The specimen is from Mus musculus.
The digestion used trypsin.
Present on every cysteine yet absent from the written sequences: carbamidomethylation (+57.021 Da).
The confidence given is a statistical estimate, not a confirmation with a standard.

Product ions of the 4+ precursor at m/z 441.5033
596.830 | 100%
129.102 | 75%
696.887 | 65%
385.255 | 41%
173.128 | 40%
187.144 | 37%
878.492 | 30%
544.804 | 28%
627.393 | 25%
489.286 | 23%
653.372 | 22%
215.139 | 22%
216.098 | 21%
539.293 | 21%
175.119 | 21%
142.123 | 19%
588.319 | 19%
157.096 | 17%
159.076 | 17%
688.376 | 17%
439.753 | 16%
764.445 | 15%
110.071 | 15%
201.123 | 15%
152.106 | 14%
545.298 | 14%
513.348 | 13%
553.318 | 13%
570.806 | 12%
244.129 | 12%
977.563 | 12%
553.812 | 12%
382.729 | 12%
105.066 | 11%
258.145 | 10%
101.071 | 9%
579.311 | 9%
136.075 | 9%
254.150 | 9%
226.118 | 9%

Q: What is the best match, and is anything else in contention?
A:
1. LTGVSISQVNHNKPLR 99%

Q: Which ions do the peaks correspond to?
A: y10 2+ (596.830), int(GV-CO) (129.102), y12 2+ (696.887), y3 (385.255), int(SI-CO) (173.128), a2 (187.144), y7 (878.492), y9-NH3 2+ (544.804), y5 (627.393), y8 2+ (489.286), y11 2+ (653.372), b2 (215.139), int(SQ) (216.098), y1 (175.119), y10-NH3 2+ (588.319), int(GV) (157.096), int(TG) (159.076), y12-NH3 2+ (688.376), y7 2+ (439.753), y6 (764.445), imm H (110.071), int(SI) (201.123), y4 (513.348), y9 2+ (553.318), int(GVS) (244.129), y8 (977.563), y6 2+ (382.729), int(TGV) (258.145), imm Q (101.071), b3-H2O (254.150), int(GVS-H2O) (226.118)